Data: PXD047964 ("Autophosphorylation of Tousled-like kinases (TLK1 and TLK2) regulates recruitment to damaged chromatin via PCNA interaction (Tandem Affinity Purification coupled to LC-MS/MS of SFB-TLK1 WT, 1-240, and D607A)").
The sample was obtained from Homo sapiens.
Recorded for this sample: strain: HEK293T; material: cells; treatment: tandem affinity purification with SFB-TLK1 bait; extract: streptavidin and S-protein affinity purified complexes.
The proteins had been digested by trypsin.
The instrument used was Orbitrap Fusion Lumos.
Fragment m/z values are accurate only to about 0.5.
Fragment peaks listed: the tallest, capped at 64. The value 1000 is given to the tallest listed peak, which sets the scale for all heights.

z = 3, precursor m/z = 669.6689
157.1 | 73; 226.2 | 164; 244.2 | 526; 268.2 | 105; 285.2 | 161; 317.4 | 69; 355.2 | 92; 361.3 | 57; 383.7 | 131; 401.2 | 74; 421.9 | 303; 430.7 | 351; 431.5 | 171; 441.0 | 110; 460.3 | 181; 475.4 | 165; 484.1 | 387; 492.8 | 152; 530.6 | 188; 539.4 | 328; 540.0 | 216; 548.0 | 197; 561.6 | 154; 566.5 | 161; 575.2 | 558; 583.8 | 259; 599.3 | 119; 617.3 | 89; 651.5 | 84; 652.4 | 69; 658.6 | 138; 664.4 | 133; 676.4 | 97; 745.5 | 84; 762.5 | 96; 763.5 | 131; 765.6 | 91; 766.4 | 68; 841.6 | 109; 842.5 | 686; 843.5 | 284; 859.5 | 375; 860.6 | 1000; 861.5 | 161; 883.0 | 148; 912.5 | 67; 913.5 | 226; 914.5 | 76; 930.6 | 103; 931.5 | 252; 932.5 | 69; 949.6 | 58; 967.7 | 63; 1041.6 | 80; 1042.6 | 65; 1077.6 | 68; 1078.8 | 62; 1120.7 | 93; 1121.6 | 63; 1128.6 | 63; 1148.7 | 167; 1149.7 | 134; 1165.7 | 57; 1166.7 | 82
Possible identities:
1. RKPPTANN[Ammonia-loss]SQAPSTNSEPK [uncertain, 60%]
2. RKPPTAN[Ammonia-loss]NSQAPSTNSEPK [outside chance, 10%]
3. something unlisted [outside chance, 30%]
The site of the modification is ambiguous.
Neutral mass: 2005.985 Da
Interpreted peaks for the leading candidate:
244.2: y2
460.3: y4
762.5: y7
859.5: y8
930.6: y9
285.2: b2
651.5: b6
949.6: b9
475.4: b9++
1077.6: b10
539.4: b10++
1148.7: b11
575.2: b11++
226.2: y2-H2O
355.2: y3-H2O
841.6: y8-H2O
842.5: y8-NH3
912.5: y9-H2O
913.5: y9-NH3
1041.6: y10-NH3
1128.6: y11-NH3
268.2: b2-NH3
383.7: b11+++ or b7++
765.6: b7 or b15-H2O++
843.5: y8-NH3 iso1
914.5: y9-NH3 iso1
1042.6: y10-NH3 iso1
1149.7: b11 iso1